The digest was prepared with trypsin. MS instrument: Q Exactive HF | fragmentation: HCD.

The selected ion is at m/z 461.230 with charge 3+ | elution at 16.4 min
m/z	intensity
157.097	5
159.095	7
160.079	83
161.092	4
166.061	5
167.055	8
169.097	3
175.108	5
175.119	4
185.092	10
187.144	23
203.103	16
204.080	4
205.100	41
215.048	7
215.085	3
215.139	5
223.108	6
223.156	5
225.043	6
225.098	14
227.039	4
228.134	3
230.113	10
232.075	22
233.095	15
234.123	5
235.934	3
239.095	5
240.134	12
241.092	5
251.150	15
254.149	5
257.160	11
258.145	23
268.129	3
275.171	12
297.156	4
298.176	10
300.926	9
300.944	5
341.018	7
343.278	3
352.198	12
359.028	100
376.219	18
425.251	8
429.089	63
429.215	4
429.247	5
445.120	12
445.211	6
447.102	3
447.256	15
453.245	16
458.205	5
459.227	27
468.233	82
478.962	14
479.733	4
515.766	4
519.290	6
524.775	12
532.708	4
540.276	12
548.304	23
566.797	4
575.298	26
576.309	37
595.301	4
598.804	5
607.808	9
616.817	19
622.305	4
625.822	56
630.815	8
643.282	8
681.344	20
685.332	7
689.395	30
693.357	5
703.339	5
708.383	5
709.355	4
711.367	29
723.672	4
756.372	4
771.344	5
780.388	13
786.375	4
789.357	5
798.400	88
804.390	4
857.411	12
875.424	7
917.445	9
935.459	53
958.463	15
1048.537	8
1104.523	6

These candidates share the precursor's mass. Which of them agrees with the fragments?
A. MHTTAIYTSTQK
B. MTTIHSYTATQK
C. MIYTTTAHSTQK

Answer: B (MTTIHSYTATQK). Matching the b and y ions to the spectrum gives 3 for A, 13 for B and 3 for C.

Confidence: firm
Ions assigned: internal-TT-CO 175.11; internal-TT-H2O 185.09; internal-TI-CO 187.14; internal-TT 203.10; a2 205.10; b2-H2O 215.09; internal-TI 215.14; internal-IH-CO 223.16; internal-HS 225.10; internal-TQ 230.11; b2 233.10; internal-IH 251.15; y2-H2O 257.16; y2-NH3 258.15; y2 275.17; internal-TIH 352.20; y3 376.22; b4-H2O 429.22; y4-H2O 429.25; y4 447.26; internal-TTIH 453.25; y8-H2O 2+ 459.23; y8 2+ 468.23; y9-H2O 2+ 515.77; y9 2+ 524.78; y5 548.30; y10 2+ 575.30; y11-H2O 2+ 616.82; y11 2+ 625.82; y6-H2O 693.36; y6 711.37; y7-H2O 780.39; y7 798.40; y8-H2O 917.45; y8 935.46; y9 1048.54